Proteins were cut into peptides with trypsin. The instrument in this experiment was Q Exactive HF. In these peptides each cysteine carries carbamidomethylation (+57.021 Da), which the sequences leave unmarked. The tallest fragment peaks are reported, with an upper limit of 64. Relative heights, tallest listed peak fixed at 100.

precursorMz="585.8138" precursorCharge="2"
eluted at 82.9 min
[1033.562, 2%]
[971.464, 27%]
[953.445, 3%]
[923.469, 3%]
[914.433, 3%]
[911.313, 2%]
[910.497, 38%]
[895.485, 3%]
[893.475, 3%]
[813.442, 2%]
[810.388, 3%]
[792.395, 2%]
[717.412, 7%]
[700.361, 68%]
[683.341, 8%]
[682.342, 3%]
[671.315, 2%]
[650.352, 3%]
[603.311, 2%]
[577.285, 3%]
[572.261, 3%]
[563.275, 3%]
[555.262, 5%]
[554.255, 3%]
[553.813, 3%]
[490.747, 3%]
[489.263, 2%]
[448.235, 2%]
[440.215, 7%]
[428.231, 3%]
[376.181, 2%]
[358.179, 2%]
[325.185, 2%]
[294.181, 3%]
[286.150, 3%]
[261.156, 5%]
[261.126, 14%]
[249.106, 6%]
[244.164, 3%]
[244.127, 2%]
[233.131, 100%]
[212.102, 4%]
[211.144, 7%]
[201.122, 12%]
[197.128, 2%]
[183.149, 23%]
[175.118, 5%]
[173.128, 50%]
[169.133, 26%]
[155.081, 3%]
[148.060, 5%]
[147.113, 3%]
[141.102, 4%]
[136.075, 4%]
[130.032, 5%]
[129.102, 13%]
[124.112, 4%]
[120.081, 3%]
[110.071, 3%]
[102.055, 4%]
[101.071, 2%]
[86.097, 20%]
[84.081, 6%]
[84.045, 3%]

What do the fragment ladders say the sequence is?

The precursor is at m/z 585.8138, its charge is 2+, and its neutral mass is 1169.613 Da.

y-ion series, C-terminus onward, starting at 19.018 (water plus a proton):
y1 147.113: +128.095 = K
y2 261.156: +114.043 = N
y3 376.181: +115.025 = D
y4 489.263: +113.082 = L/I
y5 603.311: +114.048 = N
y6 700.361: +97.050 = P
y7 813.442: +113.081 = L/I
y8 910.497: +97.055 = P
From the final y ion to the full peptide (MH+): 260.12 = possibly L/I + M(+15.99), or P + Y

b series | from N-terminus | start H+ (1.007):
b2 261.126: +260.119 = possibly L/I + M(+15.99), or P + Y
b3 358.179: +97.053 = P

Partial sequence: [260.119]PLPNLDNK. L = Leu or Ile.

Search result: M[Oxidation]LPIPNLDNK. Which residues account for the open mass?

260.119 = M[Oxidation]L (calculated 260.119)
Peptide mass: 1169.611 Da (calculated).

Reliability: confident
Peak annotations:
y1: 147.113
y2: 261.156
y3: 376.181
y4: 489.263
y5: 603.311
y6: 700.361
y7: 813.442
y8: 910.497
b2: 261.126
b3: 358.179
y1-H2O: 129.102
y2-NH3: 244.127
y6-H2O: 682.342
y6-NH3: 683.341
y8-NH3: 893.475
b2-CH4SO: 197.128
b3-CH4SO: 294.181
a2: 233.131
precursor-CH4SO(2+): 553.813
int LP-CO: 183.149
int LP: 211.144
int PN: 212.102
int IPN: 325.185
int PNLD: 440.215
int PNLDN: 554.255
int PIPNLD: 650.352
immonium K-NH3: 84.081
immonium L/I: 86.097